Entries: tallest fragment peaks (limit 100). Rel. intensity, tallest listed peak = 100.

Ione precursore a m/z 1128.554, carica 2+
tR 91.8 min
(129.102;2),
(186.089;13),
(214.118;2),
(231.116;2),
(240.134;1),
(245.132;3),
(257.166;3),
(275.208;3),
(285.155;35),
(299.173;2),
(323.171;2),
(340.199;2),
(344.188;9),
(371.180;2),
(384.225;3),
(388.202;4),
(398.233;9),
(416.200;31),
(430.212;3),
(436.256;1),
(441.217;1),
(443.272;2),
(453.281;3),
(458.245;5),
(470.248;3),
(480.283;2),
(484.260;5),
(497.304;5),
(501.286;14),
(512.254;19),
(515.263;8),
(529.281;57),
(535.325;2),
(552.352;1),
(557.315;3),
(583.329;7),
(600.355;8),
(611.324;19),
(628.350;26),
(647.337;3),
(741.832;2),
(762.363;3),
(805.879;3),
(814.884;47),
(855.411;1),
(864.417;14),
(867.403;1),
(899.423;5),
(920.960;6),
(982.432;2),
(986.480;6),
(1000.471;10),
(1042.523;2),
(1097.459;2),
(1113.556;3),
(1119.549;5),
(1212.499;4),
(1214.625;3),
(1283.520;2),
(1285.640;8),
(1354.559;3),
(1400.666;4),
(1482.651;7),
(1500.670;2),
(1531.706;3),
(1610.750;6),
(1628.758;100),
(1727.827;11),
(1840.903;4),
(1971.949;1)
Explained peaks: 275.208 y2 +KK; 647.337 y6; 762.363 y7 +D; 899.423 y8 +H; 1000.471 y9 +T; 1113.556 y10 +I; 1285.640 y12 +AT; 1400.666 y13 +D; 1531.706 y14 +M; 1628.758 y15 +P; 814.884 y15++; 1727.827 y16 +V; 864.417 y16++; 1840.903 y17 +L; 920.960 y17++; 1971.949 y18 +M; 986.480 y18++; 186.089 b2 +AN; 285.155 b3 +V; 416.200 b4 +M; 529.281 b5 +L; 628.350 b6 +V; 129.102 y1-H2O; 1610.750 y15-H2O; 805.879 y15-H2O++; 855.411 y16-H2O++; 512.254 b5-NH3; 611.324 b6-NH3; 388.202 a4; 501.286 a5; 600.355 a6; 1119.549 parent-H2O++; 214.118 internal-NV; 231.116 internal-VM; 245.132 internal-ML; 443.272 internal-VMLV; 458.245 internal-NVML
Ranked matches:
1) ANVMLVPMDATITHDDDAAKK | secure, 99%
Modified residues: none | Elemental formula: C95H158N26O33S2 | Share of listed intensity explained: 82% | Precursor neutral mass: 2255.093 Da | Residues the ladder does not order: A1-N2, A10-T11, D16-A19

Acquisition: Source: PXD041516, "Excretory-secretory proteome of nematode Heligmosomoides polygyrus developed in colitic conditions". The sample under study is from Heligmosomoides polygyrus bakeri. The study compares the excretory-secretory proteins of Heligmosomoides polygyrus bakeri fourth-stage larvae, males and females, that developed in mice with dextran sulphate sodium-induced colitis or in untreated control mice. Larvae were collected six days after infection, cultured by sex, and their secreted proteins identified by LC-MS/MS. Sample conditions: material: excretory-secretory products; time: L4 stage (6 days post infection). enzyme=trypsin. For these measurements the instrument was LTQ Orbitrap Elite.